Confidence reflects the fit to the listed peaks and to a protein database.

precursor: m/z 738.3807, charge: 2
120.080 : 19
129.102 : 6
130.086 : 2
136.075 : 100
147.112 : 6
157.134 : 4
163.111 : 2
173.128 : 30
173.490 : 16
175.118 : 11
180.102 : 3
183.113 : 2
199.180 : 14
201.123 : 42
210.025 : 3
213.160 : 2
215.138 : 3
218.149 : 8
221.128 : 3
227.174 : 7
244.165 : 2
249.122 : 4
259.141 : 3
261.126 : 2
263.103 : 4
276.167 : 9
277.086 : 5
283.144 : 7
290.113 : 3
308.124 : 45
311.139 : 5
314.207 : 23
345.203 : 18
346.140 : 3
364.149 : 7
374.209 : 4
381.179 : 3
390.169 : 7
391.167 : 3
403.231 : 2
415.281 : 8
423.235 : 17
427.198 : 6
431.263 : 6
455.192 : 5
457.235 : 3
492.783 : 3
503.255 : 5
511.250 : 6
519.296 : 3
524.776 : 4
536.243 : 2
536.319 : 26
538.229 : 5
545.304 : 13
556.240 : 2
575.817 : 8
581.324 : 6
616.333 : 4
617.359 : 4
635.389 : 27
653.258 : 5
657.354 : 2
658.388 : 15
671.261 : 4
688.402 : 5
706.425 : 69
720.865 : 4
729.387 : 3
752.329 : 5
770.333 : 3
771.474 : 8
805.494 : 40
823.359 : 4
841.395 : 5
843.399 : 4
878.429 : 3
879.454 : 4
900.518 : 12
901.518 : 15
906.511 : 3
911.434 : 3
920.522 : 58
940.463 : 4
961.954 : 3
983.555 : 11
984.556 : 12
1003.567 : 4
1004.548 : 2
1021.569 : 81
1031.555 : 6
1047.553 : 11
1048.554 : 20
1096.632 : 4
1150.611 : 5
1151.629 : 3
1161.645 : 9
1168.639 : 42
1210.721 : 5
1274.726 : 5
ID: SGYFTDVAVLFTR
How sure: 0.99
Modifications: none | Elemental formula: C69H102N16O20 | Calculated monoisotopic mass: 1474.7456 Da | Share of listed intensity explained: 59% | Cleavages seen: 10 of 12 | Measured neutral mass: 1474.747 Da
What each peak is: 120.080 is imm F, 136.075 is imm Y, 175.118 is y1, 213.160 is internal VL, 221.128 is internal FT-CO, 249.122 is internal FT, 259.141 is y2-NH3, 276.167 is y2, 283.144 is internal YF-CO, 290.113 is b3-H2O, 308.124 is b3, 311.139 is internal YF, 345.203 is y6-NH3^2, 346.140 is internal FTD-H2O, 364.149 is internal FTD, 423.235 is y3, 427.198 is a4, 455.192 is b4, 519.296 is y4-NH3, 536.319 is y4, 538.229 is b5-H2O, 556.240 is b5, 575.817 is y10-H2O^2, 635.389 is y5, 653.258 is b6-H2O, 657.354 is y11-H2O^2, 671.261 is b6, 706.425 is y6, 752.329 is b7-H2O, 770.333 is b7, 805.494 is y7, 823.359 is b8-H2O, 920.522 is y8, 1003.567 is y9-H2O, 1004.548 is y9-NH3, 1021.569 is y9, 1168.639 is y10
Likely also present: TVLIM[Oxidation]ELINNVAK/2 at m/z 737.42, with 147.112 is y1, 201.123 is b2, 218.149 is y2, 314.207 is b3, 431.263 is y4, 545.304 is y5, 658.388 is y6, 771.474 is y7, 900.518 is y8, 1047.553 is y9

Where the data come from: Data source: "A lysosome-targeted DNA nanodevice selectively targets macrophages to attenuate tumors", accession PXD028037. The sample was sourced from Mus musculus. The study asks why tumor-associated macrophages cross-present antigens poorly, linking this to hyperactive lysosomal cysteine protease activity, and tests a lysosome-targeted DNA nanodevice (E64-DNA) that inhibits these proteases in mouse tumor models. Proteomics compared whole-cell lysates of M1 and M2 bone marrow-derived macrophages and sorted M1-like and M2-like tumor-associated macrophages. The proteins were cleaved with trypsin. Measured on Orbitrap Fusion Lumos (HCD).